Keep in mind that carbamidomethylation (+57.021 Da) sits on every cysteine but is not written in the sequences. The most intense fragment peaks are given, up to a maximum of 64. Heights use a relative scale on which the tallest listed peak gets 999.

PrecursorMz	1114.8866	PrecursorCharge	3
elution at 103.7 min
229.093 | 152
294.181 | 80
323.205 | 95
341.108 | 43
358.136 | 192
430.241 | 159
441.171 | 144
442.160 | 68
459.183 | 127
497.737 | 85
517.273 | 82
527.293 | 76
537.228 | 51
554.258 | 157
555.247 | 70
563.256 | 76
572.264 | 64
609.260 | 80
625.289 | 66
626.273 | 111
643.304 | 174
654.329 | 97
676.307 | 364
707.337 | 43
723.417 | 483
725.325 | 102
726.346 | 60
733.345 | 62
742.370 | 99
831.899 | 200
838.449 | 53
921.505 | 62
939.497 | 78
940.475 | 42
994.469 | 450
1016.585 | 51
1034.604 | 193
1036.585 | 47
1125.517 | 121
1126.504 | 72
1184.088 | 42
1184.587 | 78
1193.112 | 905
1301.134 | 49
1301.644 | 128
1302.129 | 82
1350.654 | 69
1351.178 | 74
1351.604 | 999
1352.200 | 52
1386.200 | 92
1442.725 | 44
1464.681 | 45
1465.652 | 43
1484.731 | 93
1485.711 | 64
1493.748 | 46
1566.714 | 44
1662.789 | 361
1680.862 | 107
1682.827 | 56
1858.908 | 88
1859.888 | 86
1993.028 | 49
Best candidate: NNETLAVTDPPKGFPVPTLPEMPNEHSPGTR, probability 0.99
Modifications: none; Formula: C146H228N40O48S; Calculated mass: 3341.6350 Da; Mass error: +0.9 ppm; Intensity explained: 76%; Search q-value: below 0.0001; Order not shown by the fragments: T8-D9, P10-F14, P15-V16, P17-T18, P20-E21, P23-E25, P28-R31
Peak identities: {"y4": 430.241, "y5": 517.273, "y6": 654.329, "y9": 994.469, "y9^2": 497.737, "y10": 1125.517, "y10^2": 563.256, "y12": 1351.604, "y12^2": 676.307, "y13": 1464.681, "y15": 1662.789, "y15^2": 831.899, "y17": 1858.908, "y22^2": 1193.112, "y24^2": 1301.134, "y25^2": 1350.654, "y26^2": 1386.200, "y27^2": 1442.725, "b2": 229.093, "b3": 358.136, "b4": 459.183, "b5": 572.264, "b6": 643.304, "b7": 742.370, "b14": 1484.731, "b16": 1680.862, "y22-H2O^2": 1184.088, "y22-NH3^2": 1184.587, "b3-NH3": 341.108, "b4-H2O": 441.171, "b4-NH3": 442.160, "b5-H2O": 554.258, "b5-NH3": 555.247, "b6-H2O": 625.289, "b6-NH3": 626.273, "int. PVP": 294.181, "int. PPK": 323.205, "int. PPKGF": 527.293, "y24^2 13C": 1301.644}

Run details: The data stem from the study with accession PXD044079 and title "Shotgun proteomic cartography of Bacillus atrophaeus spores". The sample comes from Bacillus atrophaeus ATCC 9372. Recorded for this sample: strain: ATCC 9372; material: spores; extract: SDS-PAGE single band, trypsin digest. Digest: trypsin. Mass spectrometer used: Q Exactive HF.